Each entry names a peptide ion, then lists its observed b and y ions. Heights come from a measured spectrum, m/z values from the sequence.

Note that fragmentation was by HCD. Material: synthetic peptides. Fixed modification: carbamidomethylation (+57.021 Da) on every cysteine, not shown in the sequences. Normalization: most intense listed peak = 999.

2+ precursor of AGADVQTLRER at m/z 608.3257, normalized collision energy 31
129.066 40 <b2>
175.119 250 <y1>
200.103 40 <b3>
304.162 40 <y2>
315.130 90 <b4>
401.730 40 <y6^2>
414.198 60 <b5>
451.264 999 <y7^2>
508.778 60 <y8^2>
544.296 170 <y9^2>
572.807 40 <y10^2>
802.453 30 <y6>
912.490 30 <b9>
1041.532 130 <b10>

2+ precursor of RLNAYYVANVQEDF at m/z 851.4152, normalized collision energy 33
166.086 549 <y1>
270.192 20 <b2>
281.113 350 <y2>
384.235 90 <b3>
410.156 70 <y3>
440.737 250 <b7^2>
455.272 120 <b4>
476.256 150 <b8^2>
533.277 30 <b9^2>
538.214 110 <y4>
582.812 270 <b10^2>
618.336 450 <b5>
637.283 20 <y5>
711.362 40 <b12^2>
751.326 10 <y6>
781.399 839 <b6>
880.468 849 <b7>
951.505 639 <b8>
1065.548 999 <b9>
1164.616 490 <b10>
1292.675 290 <b11>
1421.717 80 <b12>
1536.744 40 <b13>

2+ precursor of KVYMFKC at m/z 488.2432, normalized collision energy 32
179.048 999 <y1>
228.171 148 <b2>
307.143 777 <y2>
391.234 74 <b3>
454.212 592 <y3>
522.274 74 <b4>
585.252 333 <y4>
669.343 111 <b5>
748.316 851 <y5>
797.438 74 <b6>
847.384 333 <y6>

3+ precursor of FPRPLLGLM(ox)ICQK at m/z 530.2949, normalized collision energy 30
147.113 110 <y1>
245.128 30 <b2>
249.645 20 <b4^2>
274.647 30 <y4^2>
275.171 100 <y2>
306.187 80 <b5^2>
348.164 90 <y5^2>
362.729 60 <b6^2>
391.240 160 <b7^2>
401.230 110 <b3>
404.706 110 <y6^2>
433.217 30 <y7^2>
435.202 430 <y3>
447.782 140 <b8^2>
521.299 140 <b9^2>
548.286 549 <y4>
611.366 669 <b5>
672.878 80 <y11^2>
695.321 709 <y5>
721.405 400 <y12^2>
724.450 290 <b6>
781.472 999 <b7>
808.406 90 <y6>
865.427 320 <y7>
894.556 260 <b8>
978.511 30 <y8>
1041.591 60 <b9>

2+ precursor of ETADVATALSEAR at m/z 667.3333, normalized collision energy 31
175.119 40 <y1>
231.098 80 <b2>
246.156 120 <y2>
302.135 30 <b3>
375.199 40 <y3>
417.162 150 <b4>
462.231 160 <y4>
516.230 50 <b5>
575.315 190 <y5>
587.267 30 <b6>
646.352 270 <y6>
747.400 569 <y7>
818.437 999 <y8>
917.505 240 <y9>
1032.532 220 <y10>
1103.569 210 <y11>

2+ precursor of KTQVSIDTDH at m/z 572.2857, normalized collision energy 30
156.077 999 <y1>
230.150 220 <b2>
271.104 190 <y2>
358.208 90 <b3>
372.151 410 <y3>
457.277 190 <b4>
487.178 330 <y4>
544.309 60 <b5>
600.262 180 <y5>
657.393 50 <b6>
687.294 749 <y6>
772.420 230 <b7>
786.363 470 <y7>
914.421 300 <y8>
988.495 569 <b9>
1015.469 729 <y9>

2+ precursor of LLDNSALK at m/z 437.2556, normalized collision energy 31
147.113 310 <y1>
227.175 160 <b2>
260.197 140 <y2>
331.234 100 <y3>
342.202 20 <b3>
380.714 20 <y7^2>
418.266 60 <y4>
532.309 200 <y5>
614.314 30 <b6>
647.336 999 <y6>
760.420 529 <y7>

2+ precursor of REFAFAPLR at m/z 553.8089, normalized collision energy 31
175.119 999 <y1>
286.151 90 <b2>
288.203 50 <y2>
361.685 70 <b6^2>
385.256 100 <y3>
410.211 60 <b7^2>
456.293 60 <y4>
504.257 60 <b4>
603.361 70 <y5>
651.325 140 <b5>
674.398 120 <y6>
722.362 669 <b6>
821.467 250 <y7>
932.499 430 <b8>
950.509 320 <y8>